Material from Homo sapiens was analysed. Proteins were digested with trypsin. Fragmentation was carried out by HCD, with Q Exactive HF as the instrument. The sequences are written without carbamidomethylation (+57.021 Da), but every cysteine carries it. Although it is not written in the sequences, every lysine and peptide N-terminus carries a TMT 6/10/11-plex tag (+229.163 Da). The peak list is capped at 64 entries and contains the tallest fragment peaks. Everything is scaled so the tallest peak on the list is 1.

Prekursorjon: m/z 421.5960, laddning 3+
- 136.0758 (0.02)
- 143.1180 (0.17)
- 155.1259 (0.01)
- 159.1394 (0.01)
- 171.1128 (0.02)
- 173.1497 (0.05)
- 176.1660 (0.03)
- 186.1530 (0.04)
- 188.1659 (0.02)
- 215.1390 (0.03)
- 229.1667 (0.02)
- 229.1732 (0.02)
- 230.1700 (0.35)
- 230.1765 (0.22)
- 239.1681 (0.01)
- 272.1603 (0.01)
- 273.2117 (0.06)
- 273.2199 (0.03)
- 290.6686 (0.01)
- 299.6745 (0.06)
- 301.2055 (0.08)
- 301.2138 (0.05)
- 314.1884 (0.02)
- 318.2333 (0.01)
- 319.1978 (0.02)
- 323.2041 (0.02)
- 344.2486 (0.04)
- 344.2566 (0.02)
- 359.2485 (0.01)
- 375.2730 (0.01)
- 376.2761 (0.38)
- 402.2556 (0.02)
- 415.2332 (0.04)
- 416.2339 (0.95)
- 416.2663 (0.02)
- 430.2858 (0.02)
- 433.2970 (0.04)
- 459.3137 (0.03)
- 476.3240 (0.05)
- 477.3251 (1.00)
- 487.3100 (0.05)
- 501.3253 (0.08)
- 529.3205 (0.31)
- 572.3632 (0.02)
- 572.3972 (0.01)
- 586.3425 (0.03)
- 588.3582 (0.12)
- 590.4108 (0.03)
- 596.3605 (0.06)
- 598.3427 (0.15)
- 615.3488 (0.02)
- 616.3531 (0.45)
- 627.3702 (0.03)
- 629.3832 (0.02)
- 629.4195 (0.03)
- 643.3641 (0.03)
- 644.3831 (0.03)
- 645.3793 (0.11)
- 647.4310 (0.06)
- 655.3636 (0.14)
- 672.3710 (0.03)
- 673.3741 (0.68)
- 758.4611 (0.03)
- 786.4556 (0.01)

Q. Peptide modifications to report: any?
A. No reportable modification.

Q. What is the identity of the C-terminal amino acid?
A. Lysine, written K.

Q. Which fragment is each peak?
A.
376.2761 → y1 +K
477.3251 → y2 +T
239.1681 → y2²⁺
590.4108 → y3 +I
647.4310 → y4 +G
301.2055 → b1 +A
416.2339 → b2 +D
529.3205 → b3 +L
616.3531 → b4 +S
673.3741 → b5 +G
786.4556 → b6 +I
359.2485 → y1-NH3
459.3137 → y2-H2O
572.3972 → y3-H2O
629.4195 → y4-H2O
598.3427 → b4-H2O
655.3636 → b5-H2O
273.2117 → a1
501.3253 → a3
588.3582 → a4
645.3793 → a5
758.4611 → a6
143.1180 → internal GI-CO
171.1128 → internal GI
215.1390 → internal IT
272.1603 → internal GIT
230.1700 → intact tag

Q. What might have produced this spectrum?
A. ADLSGITK
ID confidence: 0.99
Lower-ranked matches: none found